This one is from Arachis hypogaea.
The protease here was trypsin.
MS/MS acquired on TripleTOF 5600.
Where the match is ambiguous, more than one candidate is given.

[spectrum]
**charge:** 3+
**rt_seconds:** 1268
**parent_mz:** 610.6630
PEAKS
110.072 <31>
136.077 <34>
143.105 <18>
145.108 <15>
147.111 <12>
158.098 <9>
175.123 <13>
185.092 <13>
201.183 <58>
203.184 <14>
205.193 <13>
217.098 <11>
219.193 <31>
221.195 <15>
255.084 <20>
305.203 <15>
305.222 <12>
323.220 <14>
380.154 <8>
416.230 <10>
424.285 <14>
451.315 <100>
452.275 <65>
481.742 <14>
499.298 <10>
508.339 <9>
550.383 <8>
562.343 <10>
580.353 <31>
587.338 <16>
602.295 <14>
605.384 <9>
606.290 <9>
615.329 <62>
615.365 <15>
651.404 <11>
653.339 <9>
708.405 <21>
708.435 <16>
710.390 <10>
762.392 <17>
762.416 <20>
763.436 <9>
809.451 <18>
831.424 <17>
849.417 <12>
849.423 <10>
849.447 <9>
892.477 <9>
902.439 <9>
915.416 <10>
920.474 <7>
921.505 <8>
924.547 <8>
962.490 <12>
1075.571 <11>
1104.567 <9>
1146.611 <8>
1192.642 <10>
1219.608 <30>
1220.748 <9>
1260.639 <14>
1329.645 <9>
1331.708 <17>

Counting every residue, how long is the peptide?
Its length is 11 residues.

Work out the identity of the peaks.
451.32,y1
580.35,y2
651.40,y3
708.41,y4
809.45,y5
452.28,b1
615.33,b2
762.42,b3
849.45,b4
920.47,b5
562.34,y2-H2O
831.42,b4-H2O
1104.57,b7-H2O
424.29,a1
587.34,a2
892.48,a5
136.08,Y immonium

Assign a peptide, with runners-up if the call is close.
(+304.21)-FYFSATTGAEK(+304.21)
ID confidence: almost certain
Competing matches: none